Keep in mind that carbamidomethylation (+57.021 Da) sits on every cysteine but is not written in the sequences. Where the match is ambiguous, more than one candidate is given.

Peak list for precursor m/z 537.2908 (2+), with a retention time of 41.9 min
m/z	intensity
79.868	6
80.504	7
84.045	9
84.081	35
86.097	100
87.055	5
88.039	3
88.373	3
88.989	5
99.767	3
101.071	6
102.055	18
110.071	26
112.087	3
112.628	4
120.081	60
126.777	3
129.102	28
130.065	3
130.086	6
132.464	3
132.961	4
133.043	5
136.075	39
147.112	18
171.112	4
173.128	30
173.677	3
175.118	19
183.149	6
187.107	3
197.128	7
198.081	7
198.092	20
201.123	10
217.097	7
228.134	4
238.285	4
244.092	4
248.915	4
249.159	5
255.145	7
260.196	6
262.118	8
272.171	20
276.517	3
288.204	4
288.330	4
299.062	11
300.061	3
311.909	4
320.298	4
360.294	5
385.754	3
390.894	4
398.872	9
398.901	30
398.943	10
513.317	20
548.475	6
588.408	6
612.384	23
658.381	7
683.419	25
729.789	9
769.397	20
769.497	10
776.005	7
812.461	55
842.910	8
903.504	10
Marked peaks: 84.05 imm E-H2O, 86.10 imm L/I, 87.06 imm N, 101.07 imm Q, 102.06 imm E, 112.09 imm R-NH3, 120.08 imm F, 175.12 y1, 255.15 y2-NH3, 262.12 b2, 272.17 y2, 513.32 y4, 612.38 y5, 683.42 y6, 812.46 y7
Interpretation: FNEAVQIPR (very high)
Mods: none
Molecular formula: C48H76N14O14
Precursor error: +0.5 ppm
Explained intensity: 43%
Bond coverage: 6 of 8
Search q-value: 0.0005
Residues whose order the peaks leave open: F1-N2, Q6-I7

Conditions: The sample originates from Schistosoma mansoni. The protein sample was treated with trypsin for digestion. Measured on Q Exactive HF.